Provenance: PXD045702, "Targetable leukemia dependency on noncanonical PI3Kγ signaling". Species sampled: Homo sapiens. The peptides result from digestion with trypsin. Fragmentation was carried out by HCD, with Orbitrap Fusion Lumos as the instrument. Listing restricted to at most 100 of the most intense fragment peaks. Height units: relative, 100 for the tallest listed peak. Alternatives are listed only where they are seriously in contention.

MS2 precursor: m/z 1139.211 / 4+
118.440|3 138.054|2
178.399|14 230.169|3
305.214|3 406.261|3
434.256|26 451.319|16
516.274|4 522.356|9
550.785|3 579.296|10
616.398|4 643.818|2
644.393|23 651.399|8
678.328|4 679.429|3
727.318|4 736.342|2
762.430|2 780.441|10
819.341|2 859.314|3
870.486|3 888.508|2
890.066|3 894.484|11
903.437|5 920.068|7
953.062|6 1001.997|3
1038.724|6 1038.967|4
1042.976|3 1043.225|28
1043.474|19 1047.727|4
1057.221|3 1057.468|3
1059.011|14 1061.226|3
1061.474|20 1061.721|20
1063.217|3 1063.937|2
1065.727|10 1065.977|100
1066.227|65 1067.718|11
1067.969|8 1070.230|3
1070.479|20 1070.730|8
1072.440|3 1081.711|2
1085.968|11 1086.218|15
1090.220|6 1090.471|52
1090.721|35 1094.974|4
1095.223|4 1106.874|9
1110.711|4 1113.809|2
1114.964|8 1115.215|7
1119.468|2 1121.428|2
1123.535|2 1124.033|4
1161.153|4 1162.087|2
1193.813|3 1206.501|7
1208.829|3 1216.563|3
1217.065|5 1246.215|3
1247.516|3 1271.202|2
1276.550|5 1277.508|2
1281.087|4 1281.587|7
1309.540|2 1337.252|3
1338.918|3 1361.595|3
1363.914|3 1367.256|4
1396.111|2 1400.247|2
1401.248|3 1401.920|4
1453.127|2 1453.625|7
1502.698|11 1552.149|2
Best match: (tmtpro)-EPIPEEQEMDFRPVDEGEEC(cam)S(ph)DS(ph)EGS(ph)HNEEAK(tmtpro)
Confidence: probable, 95%
PTMs: a TMTpro tag on the N-terminus, carbamidomethylation on C20, phosphorylation on S21, phosphorylation on S23, phosphorylation on S26 and a TMTpro tag on K32 | Formula: C166[13C]14H278N43[15N]4O80P3S2 | Theoretical neutral mass: 4552.8135 Da | Protein match: GRB10-interacting GYF protein 2 (GIGYF2, Q6Y7W6) | Protein's organism: Homo sapiens | Measured neutral mass: 4552.815 Da | Order not fixed by the main ion series: P2-I3, P4-E5, E6-D10, F11-R12, P13-D15, G17-E18, C20-S26
Marked peaks:
tag ion	305.214
a1	406.261
b1	434.256
y1	451.319
y6++	516.274
y2	522.356
y7-H3PO4++	550.785
y8-H3PO4++	579.296
a3	616.398
y9-H3PO4++	643.818
b3	644.393
y3	651.399
y10-H3PO4++	727.318
y4-H2O	762.430
y4	780.441
b5	870.486
y5	894.484
b12++	903.437
b15++	1059.011
b16++	1123.535
b16++ M+1	1124.033
b18++	1216.563
b18++ M+1	1217.065
b19++	1281.087
b19++ M+1	1281.587
b22-H3PO4++	1453.127
y10-H3PO4	1453.625
b10	1502.698